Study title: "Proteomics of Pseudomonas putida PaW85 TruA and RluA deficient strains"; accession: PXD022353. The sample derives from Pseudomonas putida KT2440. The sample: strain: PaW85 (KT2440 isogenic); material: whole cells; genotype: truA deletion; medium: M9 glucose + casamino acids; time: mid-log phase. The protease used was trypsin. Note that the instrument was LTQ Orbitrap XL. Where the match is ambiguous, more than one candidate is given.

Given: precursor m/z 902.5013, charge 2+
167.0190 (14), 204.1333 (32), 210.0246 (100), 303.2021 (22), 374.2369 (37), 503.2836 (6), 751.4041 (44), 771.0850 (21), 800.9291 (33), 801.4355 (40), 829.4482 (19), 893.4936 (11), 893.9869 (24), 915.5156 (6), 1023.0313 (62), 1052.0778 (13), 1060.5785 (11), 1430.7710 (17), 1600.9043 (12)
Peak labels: 204.13 y2+ | 303.20 y3+ | 374.24 y4+ | 503.28 y5+ | 1060.58 b8+ | 1430.77 b11+ | 751.40 b12++ | 800.93 b13++ | 829.45 b14++ | 801.44 b6-NH3+ | 893.49 precursor-H2O++ | 893.99 precursor-NH3++
Assignment: YRIEQKIEQLEAVGK
Confidence: high, 90%
Not ruled out: -
Mods: none | Calculated monoisotopic mass: 1802.9890 Da | Intensity explained: 57% | Cleavages seen: 6 of 14 | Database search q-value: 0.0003 | Protein match: Glycosyl transferase (PP_1786, Q88LZ0) | Location: 398-412 | Precursor neutral mass: 1802.988 Da